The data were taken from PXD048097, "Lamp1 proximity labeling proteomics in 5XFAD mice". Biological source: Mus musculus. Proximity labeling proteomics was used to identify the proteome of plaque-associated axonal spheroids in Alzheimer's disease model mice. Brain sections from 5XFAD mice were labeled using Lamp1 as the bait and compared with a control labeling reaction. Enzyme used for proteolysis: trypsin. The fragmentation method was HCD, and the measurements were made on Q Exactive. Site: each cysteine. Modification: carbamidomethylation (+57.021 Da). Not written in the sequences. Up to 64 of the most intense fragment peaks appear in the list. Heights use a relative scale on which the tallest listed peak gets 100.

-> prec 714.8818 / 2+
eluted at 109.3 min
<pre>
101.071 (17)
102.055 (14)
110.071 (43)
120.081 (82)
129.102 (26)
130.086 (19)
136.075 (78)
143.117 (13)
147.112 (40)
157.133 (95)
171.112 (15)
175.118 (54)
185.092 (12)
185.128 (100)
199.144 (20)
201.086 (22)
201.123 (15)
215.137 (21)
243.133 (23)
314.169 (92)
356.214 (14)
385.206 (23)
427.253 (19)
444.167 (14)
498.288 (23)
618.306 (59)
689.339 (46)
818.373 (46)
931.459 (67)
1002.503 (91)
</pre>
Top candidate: ALELAIEAGAEDVK [very strong, 99%]
Modifications: none | Molecular formula: C62H105N15O23 | Calculated mass: 1427.7508 Da | Intensity explained: 70% | Cleavages seen: 8 of 13 | Species: Mus musculus
Ions assigned:
102.055 immonium E
129.102 y1-H2O
130.086 y1-NH3
147.112 y1
157.133 a2
185.128 b2
201.086 int EA
215.137 int LE-CO
243.133 int LE
314.169 b3
356.214 int LEL
385.206 int AIEA
427.253 b4
498.288 b5
618.306 y6
689.339 y7
818.373 y8
931.459 y9
1002.503 y10